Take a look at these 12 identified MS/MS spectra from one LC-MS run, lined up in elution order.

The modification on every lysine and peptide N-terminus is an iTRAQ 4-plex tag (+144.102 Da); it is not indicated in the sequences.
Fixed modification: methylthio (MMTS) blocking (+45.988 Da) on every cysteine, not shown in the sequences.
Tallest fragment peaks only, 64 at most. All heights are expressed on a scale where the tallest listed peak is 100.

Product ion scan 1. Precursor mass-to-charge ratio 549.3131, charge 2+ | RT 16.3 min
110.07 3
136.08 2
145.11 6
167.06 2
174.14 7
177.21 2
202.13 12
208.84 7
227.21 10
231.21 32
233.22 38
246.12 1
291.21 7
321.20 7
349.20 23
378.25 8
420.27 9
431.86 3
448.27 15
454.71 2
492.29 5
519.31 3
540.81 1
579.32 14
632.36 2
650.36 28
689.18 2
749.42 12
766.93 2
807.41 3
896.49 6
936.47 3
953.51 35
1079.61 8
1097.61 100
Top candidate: GFVASNSK - 99%
PTMs: only the fixed ones; Chemical formula: C43[13C]6H80N12[15N]2O14; Calculated monoisotopic mass: 1096.6120 Da; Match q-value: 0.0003; Residues the ladder does not order: none
Explained peaks: 145.11 (cleaved tag); 174.14 (a1); 202.13 (b1); 291.21 (y1); 321.20 (a2); 349.20 (b2); 378.25 (y2); 420.27 (a3); 448.27 (b3); 492.29 (y3); 519.31 (b4); 579.32 (y4); 650.36 (y5); 749.42 (y6); 807.41 (b7); 896.49 (y7); 1097.61 (precursor)

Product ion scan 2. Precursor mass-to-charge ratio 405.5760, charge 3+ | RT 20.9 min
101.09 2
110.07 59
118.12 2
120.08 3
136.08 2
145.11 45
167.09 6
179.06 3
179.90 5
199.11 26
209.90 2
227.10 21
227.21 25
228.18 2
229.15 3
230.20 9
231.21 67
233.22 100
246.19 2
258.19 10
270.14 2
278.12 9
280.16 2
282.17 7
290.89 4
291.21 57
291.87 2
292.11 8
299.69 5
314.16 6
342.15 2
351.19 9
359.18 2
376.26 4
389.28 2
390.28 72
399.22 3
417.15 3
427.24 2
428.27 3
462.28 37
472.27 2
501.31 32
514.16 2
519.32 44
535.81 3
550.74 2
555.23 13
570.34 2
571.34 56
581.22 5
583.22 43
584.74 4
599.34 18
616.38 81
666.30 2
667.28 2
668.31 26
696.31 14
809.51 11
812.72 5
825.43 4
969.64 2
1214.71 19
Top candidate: IFGHPEVK - 99%
PTMs: only the fixed ones; Chemical formula: C52[13C]6H91N13[15N]2O13; Calculated monoisotopic mass: 1213.7063 Da; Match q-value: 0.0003; Source protein: Glutamine synthetase (TRITD_4Bv1G013920, A0A9R0SUM3); Taxon: Triticum turgidum; Residues the ladder does not order: F2-G3
Explained peaks: 110.07 (immonium H); 120.08 (immonium F); 145.11 (cleaved tag); 199.11 (int(PE-28)); 227.10 (int(PE)); 230.20 (a1); 258.19 (b1); 291.21 (y1); 299.69 (y4-18^2); 342.15 (int(FGH)); 390.28 (y2); 462.28 (b3); 501.31 (y3-18); 519.32 (y3); 571.34 (a4); 599.34 (b4); 616.38 (y4); 825.43 (b6); 1214.71 (precursor)

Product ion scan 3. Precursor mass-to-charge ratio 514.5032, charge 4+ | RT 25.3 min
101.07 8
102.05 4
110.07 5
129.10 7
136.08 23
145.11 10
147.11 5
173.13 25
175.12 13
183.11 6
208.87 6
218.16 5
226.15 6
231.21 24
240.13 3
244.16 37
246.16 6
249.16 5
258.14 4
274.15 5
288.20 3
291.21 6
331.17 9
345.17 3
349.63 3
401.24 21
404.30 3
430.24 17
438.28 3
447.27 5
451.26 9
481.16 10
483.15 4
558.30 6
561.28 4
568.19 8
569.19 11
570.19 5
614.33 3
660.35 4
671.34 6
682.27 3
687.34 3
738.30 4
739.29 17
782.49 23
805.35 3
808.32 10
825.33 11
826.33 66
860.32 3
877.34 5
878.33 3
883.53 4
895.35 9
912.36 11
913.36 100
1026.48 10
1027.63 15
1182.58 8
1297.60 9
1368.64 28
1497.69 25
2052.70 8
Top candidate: EGVQEADRPEEGYYIR - 99%
PTMs: only the fixed ones; Chemical formula: C86[13C]3H135N24[15N]O31; Calculated monoisotopic mass: 2053.9827 Da; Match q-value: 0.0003; Residues the ladder does not order: P9-E11
Explained peaks: 101.07 (immonium Q); 102.05 (immonium E); 136.08 (immonium Y); 145.11 (cleaved tag); 175.12 (y1); 246.16 (a1); 274.15 (b1); 288.20 (y2); 331.17 (b2); 430.24 (b3); 451.26 (y3); 558.30 (b4); 614.33 (y4); 671.34 (y5); 687.34 (b5); 739.29 (int(PEEGYY)); 1026.48 (y8); 1182.58 (y9); 1297.60 (y10); 1368.64 (y11); 1497.69 (y12)

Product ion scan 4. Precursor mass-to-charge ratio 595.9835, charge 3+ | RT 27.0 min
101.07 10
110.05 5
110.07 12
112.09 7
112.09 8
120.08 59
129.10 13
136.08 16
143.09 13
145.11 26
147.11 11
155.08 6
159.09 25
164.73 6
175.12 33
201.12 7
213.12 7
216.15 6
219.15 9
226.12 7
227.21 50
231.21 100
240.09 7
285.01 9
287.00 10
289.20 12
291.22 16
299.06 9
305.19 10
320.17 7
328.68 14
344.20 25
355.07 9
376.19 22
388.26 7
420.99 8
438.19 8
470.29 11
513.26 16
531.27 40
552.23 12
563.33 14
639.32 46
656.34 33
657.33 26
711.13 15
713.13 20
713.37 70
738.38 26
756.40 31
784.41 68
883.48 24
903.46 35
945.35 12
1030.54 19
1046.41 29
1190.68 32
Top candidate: AQPESVFVAGPQQQR - 99%
PTMs: only the fixed ones; Chemical formula: C75[13C]3H124N23[15N]O24; Calculated monoisotopic mass: 1784.9291 Da; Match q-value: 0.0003; Residues the ladder does not order: P3-S5, P11-Q14
Explained peaks: 101.07 (immonium Q); 112.09 (immonium R-17); 120.08 (immonium F); 145.11 (cleaved tag); 155.08 (int(GP)); 175.12 (y1); 216.15 (b1); 226.12 (int(QP)); 320.17 (y5-17^2); 328.68 (y5^2); 344.20 (b2); 639.32 (b5-18); 656.34 (y5); 657.33 (b5); 713.37 (y6); 738.38 (b6-18); 756.40 (b6); 784.41 (y7); 883.48 (y8); 903.46 (b7); 1030.54 (y9)

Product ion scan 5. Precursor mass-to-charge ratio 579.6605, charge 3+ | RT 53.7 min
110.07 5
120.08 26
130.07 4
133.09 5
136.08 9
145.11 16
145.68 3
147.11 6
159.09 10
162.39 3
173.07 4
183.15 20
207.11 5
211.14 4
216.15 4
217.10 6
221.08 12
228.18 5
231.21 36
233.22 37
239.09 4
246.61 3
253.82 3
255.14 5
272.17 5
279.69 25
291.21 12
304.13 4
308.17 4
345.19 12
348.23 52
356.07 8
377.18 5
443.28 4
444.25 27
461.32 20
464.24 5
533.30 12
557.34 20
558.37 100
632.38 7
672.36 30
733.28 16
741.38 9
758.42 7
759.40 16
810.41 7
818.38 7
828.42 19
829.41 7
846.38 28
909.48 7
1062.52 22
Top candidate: AEVLDSSFSVPIGK - 99%
PTMs: only the fixed ones; Chemical formula: C73[13C]6H129N17[15N]2O24; Calculated monoisotopic mass: 1735.9600 Da; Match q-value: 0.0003; Residues the ladder does not order: S7-V10
Explained peaks: 120.08 (immonium F); 145.11 (cleaved tag); 183.15 (int(PI-28)); 211.14 (int(PI)); 216.15 (b1); 279.69 (y4^2); 291.21 (y1); 345.19 (b2); 348.23 (y2); 444.25 (b3); 461.32 (y3); 533.30 (y9^2); 557.34 (b4); 558.37 (y4); 672.36 (b5); 741.38 (b6-18); 759.40 (b6); 828.42 (b7-18); 1062.52 (b9-18)

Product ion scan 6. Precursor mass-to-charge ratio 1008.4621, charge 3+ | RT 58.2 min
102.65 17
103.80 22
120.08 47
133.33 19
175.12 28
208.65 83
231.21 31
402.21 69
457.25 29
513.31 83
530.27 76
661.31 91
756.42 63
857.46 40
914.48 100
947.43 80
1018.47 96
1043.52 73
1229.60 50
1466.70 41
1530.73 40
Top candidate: AADQMTGQAFNDVGPM[+15.9949]GEEGTGWGPALR - 90%
PTMs: oxidation on M16; Chemical formula: C125[13C]3H195N36[15N]O44S2; Calculated monoisotopic mass: 3022.3671 Da; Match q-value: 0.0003; Residues the ladder does not order: A1-D3, T6-Q8, F10-M16, G17-E18, G22-W23, G24-L27
Explained peaks: 120.08 (immonium F); 175.12 (y1); 402.21 (b3); 513.31 (y5); 530.27 (b4); 661.31 (b5); 756.42 (y7); 857.46 (y8); 914.48 (y9); 947.43 (b8); 1018.47 (b9); 1043.52 (y10); 1229.60 (y12); 1466.70 (y15-64)

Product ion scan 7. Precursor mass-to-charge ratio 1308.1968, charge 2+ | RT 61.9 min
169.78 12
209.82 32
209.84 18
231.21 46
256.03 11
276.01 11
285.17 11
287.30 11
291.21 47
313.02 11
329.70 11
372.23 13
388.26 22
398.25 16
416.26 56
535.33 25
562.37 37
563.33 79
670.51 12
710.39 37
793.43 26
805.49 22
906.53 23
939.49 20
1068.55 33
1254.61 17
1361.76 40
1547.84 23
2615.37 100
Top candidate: GTIFFTQEGEGPTTVTGSVTGLK - 90%
PTMs: only the fixed ones; Chemical formula: C111[13C]6H187N27[15N]2O38; Calculated monoisotopic mass: 2614.3734 Da; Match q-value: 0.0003; Residues the ladder does not order: G1-I3, T6-E8, G9-E10, G11-V15, G17-V19, T20-L22
Explained peaks: 285.17 (b2-18); 291.21 (y1); 388.26 (a3); 398.25 (b3-18); 416.26 (b3); 535.33 (a4); 562.37 (y4); 563.33 (b4); 710.39 (b5); 793.43 (b6-18); 805.49 (y7); 906.53 (y8); 1068.55 (b8); 1254.61 (b10); 1361.76 (y13); 1547.84 (y15); 2615.37 (precursor)

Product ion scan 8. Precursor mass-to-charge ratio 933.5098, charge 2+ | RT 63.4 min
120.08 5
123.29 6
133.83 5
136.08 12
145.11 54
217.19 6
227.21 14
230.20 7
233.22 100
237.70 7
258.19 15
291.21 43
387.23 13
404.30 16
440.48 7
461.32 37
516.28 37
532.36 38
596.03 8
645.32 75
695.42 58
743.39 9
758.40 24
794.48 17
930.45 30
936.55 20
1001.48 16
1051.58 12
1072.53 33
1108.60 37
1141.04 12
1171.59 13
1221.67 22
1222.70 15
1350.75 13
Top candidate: IEEELGDAAVYAGLK - 99%
PTMs: only the fixed ones; Chemical formula: C78[13C]6H136N18[15N]2O27; Calculated monoisotopic mass: 1865.0026 Da; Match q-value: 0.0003; Residues the ladder does not order: none
Explained peaks: 136.08 (immonium Y); 145.11 (cleaved tag); 230.20 (a1); 258.19 (b1); 291.21 (y1); 387.23 (b2); 404.30 (y2); 461.32 (y3); 516.28 (b3); 532.36 (y4); 645.32 (b4); 695.42 (y5); 758.40 (b5); 794.48 (y6); 930.45 (b7); 936.55 (y8); 1001.48 (b8); 1051.58 (y9); 1072.53 (b9); 1108.60 (y10); 1171.59 (b10); 1221.67 (y11); 1350.75 (y12)

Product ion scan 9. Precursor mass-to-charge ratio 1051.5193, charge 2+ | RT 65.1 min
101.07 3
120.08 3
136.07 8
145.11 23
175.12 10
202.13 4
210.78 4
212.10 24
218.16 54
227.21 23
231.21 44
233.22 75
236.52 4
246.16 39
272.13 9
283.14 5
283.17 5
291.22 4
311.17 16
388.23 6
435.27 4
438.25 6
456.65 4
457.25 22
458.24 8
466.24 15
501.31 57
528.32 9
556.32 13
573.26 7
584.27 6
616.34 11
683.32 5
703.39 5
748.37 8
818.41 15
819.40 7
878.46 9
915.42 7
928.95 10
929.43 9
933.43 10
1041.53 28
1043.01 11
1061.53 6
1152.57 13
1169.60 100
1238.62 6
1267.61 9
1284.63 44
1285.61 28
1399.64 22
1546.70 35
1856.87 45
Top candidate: TPDVFDNQYYVDLVNR - 98%
PTMs: only the fixed ones; Chemical formula: C92[13C]3H140N23[15N]O30; Calculated monoisotopic mass: 2101.0238 Da; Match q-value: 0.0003; Source protein: Peroxidase (CFC21_024119, A0A9R1EG33); Taxon: Triticum aestivum; Residues the ladder does not order: P2-D3, V4-D6, Y10-V11, V14-N15
Explained peaks: 101.07 (immonium Q); 120.08 (immonium F); 136.07 (immonium Y); 145.11 (cleaved tag); 175.12 (y1); 218.16 (a1); 246.16 (b1); 272.13 (y2-17); 388.23 (y3); 458.24 (b3); 501.31 (y4); 616.34 (y5); 819.40 (b6); 878.46 (y7); 915.42 (b7-18); 928.95 (y15^2); 933.43 (b7); 1041.53 (y8); 1043.01 (precursor-17^2); 1152.57 (y9-17); 1169.60 (y9); 1856.87 (y15)

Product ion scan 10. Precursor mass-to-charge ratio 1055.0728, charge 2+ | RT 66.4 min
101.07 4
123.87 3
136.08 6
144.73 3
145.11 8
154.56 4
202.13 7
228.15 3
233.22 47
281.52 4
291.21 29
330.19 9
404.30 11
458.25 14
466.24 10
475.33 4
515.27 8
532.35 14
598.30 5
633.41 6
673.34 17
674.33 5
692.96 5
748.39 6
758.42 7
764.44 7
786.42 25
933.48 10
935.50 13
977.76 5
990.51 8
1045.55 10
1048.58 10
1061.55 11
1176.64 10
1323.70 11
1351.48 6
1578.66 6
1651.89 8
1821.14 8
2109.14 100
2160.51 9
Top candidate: GQQGTGLFGALGNMTGAIK - 99%
PTMs: only the fixed ones; Chemical formula: C86[13C]6H153N25[15N]2O27S; Calculated monoisotopic mass: 2108.1292 Da; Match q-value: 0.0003; Residues the ladder does not order: T5-G6, G12-N13
Explained peaks: 101.07 (immonium Q); 145.11 (cleaved tag); 202.13 (b1); 291.21 (y1); 330.19 (b2); 404.30 (y2); 458.25 (b3); 475.33 (y3); 515.27 (b4); 532.35 (y4); 598.30 (b5-18); 633.41 (y5); 673.34 (b6); 758.42 (a7); 764.44 (y6); 786.42 (b7); 933.48 (b8); 935.50 (y8); 990.51 (b9); 1048.58 (y9); 1061.55 (b10); 1176.64 (y11); 1323.70 (y12); 1651.89 (y16)

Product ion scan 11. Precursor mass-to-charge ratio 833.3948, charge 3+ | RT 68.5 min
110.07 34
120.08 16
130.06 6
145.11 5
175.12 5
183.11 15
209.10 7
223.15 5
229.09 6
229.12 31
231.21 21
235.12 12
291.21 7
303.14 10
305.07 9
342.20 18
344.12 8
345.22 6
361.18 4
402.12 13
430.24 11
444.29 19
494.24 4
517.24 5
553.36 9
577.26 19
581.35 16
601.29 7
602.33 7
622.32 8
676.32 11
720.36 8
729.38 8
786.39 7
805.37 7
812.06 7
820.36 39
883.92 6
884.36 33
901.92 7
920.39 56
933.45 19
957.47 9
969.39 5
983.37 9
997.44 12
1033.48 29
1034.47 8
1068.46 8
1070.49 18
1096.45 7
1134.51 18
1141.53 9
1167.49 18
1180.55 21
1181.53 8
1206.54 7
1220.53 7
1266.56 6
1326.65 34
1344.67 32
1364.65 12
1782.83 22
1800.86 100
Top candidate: ESTDVEDLFIAHISGMDTM[+15.9949]AR - 95%
PTMs: oxidation on M19; Chemical formula: C102[13C]3H168N27[15N]O38S2; Calculated monoisotopic mass: 2497.1587 Da; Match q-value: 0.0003; Residues the ladder does not order: E1-S2, T3-D4, I10-A11, S14-D17, T18-A20
Explained peaks: 110.07 (immonium H); 120.08 (immonium F); 145.11 (cleaved tag); 175.12 (y1); 361.18 (b2); 430.24 (y4-64); 494.24 (y4); 577.26 (b4); 676.32 (b5); 805.37 (b6); 812.06 (precursor-64^3); 820.36 (y8-64); 884.36 (y8); 920.39 (b7); 933.45 (y9-64); 997.44 (y9); 1033.48 (b8); 1070.49 (y10-64); 1134.51 (y10); 1141.53 (y11-64); 1180.55 (b9); 1364.65 (b11)

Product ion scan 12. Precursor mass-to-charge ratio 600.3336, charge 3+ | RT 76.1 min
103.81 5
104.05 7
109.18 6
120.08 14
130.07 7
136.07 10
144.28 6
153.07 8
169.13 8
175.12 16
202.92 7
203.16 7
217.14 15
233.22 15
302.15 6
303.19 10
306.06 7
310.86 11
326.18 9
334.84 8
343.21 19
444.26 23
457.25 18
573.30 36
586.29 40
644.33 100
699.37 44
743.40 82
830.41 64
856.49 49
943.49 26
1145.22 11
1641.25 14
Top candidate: DAIEAVLLMIENPAR - 99%
PTMs: only the fixed ones; Chemical formula: C76[13C]3H135N20[15N]O24S; Calculated monoisotopic mass: 1797.9781 Da; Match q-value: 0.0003; Residues the ladder does not order: D1-I3, P13-A14
Explained peaks: 104.05 (immonium M); 175.12 (y1); 326.18 (y3-17); 343.21 (y3); 444.26 (b3); 457.25 (y4); 573.30 (b4); 586.29 (y5); 644.33 (b5); 699.37 (y6); 743.40 (b6); 830.41 (y7); 856.49 (b7); 943.49 (y8)

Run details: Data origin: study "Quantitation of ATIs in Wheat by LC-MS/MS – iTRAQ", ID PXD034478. The study's record names Triticum aestivum and Triticum turgidum subsp. durum. Recorded for this sample: material: wholemeal flour (grain); extract: total extractable protein (50% 1-propanol, Tris-HCl, DTT), tryptic peptides; itraq mix: control cultivar (114, 116) and ATI-silenced line (115, 117). Peptides were generated by digestion with trypsin. Note that the instrument was Q Exactive HF.